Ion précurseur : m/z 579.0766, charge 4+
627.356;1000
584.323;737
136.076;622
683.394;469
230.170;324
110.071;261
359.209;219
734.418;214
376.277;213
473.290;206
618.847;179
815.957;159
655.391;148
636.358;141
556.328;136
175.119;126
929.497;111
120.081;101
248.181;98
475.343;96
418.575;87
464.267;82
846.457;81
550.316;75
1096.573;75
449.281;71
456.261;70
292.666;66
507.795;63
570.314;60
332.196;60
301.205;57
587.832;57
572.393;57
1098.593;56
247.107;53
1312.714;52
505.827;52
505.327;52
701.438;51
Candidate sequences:
#1 (tmt)-EPQVYT(-h2o)LPPSRDELTK(tmt) (prob. 40%)
#2 (tmt)-EPQVYTLPPSRDELT(-h2o)K(tmt) (prob. 35%)
#3 other (prob. 25%)
The fragments leave the site open.
Precursor neutral mass: 2312.277 Da
Explained peaks, assuming the first: 136.076 [imm Y], 230.170 [tag ion], 247.107 [internal YT(-h2o)], 359.209 [b1], 376.277 [y1], 456.261 [b2], 556.328 [a3], 572.393 [y3-H2O], 584.323 [b3], 587.832 [y8 2+], 627.356 [y9-H2O 2+], 636.358 [y9 2+], 683.394 [b4], 701.438 [y4-H2O], 734.418 [y11 2+], 815.957 [y12 2+], 846.457 [b5], 929.497 [b6]

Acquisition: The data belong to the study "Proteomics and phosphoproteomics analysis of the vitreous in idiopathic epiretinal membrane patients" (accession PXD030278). This sample is of Homo sapiens origin. The sample: material: vitreous humor. Proteins were cut into peptides with trypsin. Spectra from Orbitrap Exploris 480, fragmentation method HCD.